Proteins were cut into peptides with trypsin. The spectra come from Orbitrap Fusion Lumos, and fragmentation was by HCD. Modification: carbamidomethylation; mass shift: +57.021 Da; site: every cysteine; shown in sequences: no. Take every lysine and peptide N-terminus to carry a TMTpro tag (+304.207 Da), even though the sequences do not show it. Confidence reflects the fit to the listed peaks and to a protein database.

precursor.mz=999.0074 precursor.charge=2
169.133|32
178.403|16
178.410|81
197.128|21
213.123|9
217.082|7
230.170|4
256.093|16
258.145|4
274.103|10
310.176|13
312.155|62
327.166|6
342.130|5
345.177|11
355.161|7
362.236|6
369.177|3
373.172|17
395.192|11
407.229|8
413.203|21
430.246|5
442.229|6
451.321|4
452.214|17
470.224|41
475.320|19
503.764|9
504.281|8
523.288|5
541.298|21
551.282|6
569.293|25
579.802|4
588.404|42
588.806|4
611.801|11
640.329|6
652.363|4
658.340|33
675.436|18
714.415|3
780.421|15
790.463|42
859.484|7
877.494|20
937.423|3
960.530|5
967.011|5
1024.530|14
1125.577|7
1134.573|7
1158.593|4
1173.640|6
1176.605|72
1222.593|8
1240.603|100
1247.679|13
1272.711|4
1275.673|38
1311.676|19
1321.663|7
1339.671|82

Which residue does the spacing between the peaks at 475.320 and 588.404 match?
A gap of 113.084 fits leucine or isoleucine (L/I), residue mass 113.084.

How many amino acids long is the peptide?
It contains 17 residues.

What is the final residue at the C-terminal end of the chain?
That is alanine (A).

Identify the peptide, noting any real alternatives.
GLLSDSM(ox)TDVPVDTGVA [99%]

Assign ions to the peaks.
256.09 (internal DTG-H2O), 258.15 (internal TGV), 274.10 (internal DTG), 312.16 (internal DVP), 362.24 (b1), 373.17 (internal VDTG), 413.20 (internal TDVP), 470.22 (internal PVDTG), 475.32 (b2), 569.29 (internal PVDTGV), 588.40 (b3), 640.33 (y7-H2O), 658.34 (y7), 675.44 (b4), 790.46 (b5), 859.48 (b6-H2O), 877.49 (b6), 960.53 (b7-CH4SO), 967.01 (parent-CH4SO(2+)), 1024.53 (b7), 1125.58 (b8), 1176.61 (b9-CH4SO), 1222.59 (b9-H2O), 1240.60 (b9), 1275.67 (b10-CH4SO), 1311.68 (a10), 1321.66 (b10-H2O), 1339.67 (b10)